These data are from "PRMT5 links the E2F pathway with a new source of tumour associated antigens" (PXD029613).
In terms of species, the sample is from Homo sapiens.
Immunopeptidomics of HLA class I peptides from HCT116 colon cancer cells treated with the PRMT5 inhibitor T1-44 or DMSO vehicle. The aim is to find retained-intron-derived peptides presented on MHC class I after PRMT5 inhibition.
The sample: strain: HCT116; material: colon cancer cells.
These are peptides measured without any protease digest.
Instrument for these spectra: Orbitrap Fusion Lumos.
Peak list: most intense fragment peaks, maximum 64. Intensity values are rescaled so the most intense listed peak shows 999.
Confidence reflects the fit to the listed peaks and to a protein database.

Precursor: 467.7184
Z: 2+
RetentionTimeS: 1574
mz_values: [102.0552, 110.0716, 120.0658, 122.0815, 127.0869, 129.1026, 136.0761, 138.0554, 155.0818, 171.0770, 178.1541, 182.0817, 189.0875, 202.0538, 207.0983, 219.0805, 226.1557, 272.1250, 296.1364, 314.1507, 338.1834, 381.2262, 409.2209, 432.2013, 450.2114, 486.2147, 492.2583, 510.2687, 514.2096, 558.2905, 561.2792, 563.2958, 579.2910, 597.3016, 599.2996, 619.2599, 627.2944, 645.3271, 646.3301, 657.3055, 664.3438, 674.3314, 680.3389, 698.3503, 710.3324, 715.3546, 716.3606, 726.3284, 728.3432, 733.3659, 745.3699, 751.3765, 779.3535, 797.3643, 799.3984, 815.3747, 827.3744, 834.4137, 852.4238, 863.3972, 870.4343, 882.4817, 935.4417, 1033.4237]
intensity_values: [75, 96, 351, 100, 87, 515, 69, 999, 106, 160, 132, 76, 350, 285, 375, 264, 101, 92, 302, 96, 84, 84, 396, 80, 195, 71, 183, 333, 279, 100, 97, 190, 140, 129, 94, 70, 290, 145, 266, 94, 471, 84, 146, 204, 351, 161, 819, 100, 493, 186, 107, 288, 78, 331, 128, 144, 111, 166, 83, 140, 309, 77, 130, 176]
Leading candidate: AM[Oxidation]ASHLTST, 0.99
Chemical formula: C37H63N11O15S; Monoisotopic mass: 933.4226 Da; Error: -0.4 ppm; Cleavages seen: 8 of 8; Protein match: RNA-binding protein 4 (RBM4, Q9BWF3); Residues: 259-267; Observed mass: 933.422 Da; Order taken from the database: none
Identified fragments: 102.0552 [y1-H2O] | 110.0716 [H immonium] | 120.0658 [y1] | 155.0818 [b2-CH4SO] | 189.0875 [y2-H2O] | 207.0983 [y2] | 219.0805 [b2] | 296.1364 [int ASH] | 314.1507 [b6 2+] | 338.1834 [int SHL] | 409.2209 [int ASHL] | 432.2013 [y8 2+] | 450.2114 [b5-CH4SO] | 486.2147 [a5] | 514.2096 [b5] | 558.2905 [y5] | 563.2958 [b6-CH4SO] | 599.2996 [a6] | 627.2944 [b6] | 645.3271 [y6] | 664.3438 [b7-CH4SO] | 698.3503 [y7-H2O] | 710.3324 [b7-H2O] | 716.3606 [y7] | 728.3432 [b7] | 751.3765 [b8-CH4SO] | 797.3643 [b8-H2O] | 799.3984 [y8-CH4SO] | 815.3747 [b8] | 863.3972 [y8]